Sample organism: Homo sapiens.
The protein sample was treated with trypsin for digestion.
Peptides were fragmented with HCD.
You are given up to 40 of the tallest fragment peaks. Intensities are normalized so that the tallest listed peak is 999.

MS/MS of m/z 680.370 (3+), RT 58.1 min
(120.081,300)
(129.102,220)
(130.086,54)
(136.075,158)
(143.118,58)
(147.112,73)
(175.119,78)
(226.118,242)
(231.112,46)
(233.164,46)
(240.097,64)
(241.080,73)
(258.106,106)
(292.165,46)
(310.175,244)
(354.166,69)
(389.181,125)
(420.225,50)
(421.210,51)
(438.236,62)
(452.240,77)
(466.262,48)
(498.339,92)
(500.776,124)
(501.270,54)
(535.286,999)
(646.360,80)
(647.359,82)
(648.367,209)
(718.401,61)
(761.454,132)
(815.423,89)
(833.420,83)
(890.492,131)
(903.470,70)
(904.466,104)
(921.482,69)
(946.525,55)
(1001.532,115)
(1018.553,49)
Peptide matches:
* [+42.0106]-YAKLFADAVQELLPQYK (confidence 0.90)
Elemental formula: C97H147N21O27 | Theoretical neutral mass: 2038.0775 Da | Backbone bonds with an ion: 8 of 16 | Protein match: DNA replication licensing factor MCM7 (MCM7, P33993) | Position in protein: 73-89 | Residues whose order the peaks leave open: Y1-V9
What each peak is: 535.286 y4, 120.081 imm. F, 310.175 y2, 226.118 int PQ, 129.102 y1-H2O, 648.367 y5, 136.075 imm. Y, 761.454 y6, 890.492 y7, 389.181 int PQY, 500.776 y8-H2O++, 1001.532 y8-NH3, 258.106 int QE, 833.420 b7-H2O, 647.359 b5-H2O, 147.112 y1, 240.097 int QE-H2O, 438.236 y3, 130.086 y1-NH3, 501.270 b4-NH3, 421.210 y3-NH3, 420.225 y3-H2O, 1018.553 y8, 292.165 y2-H2O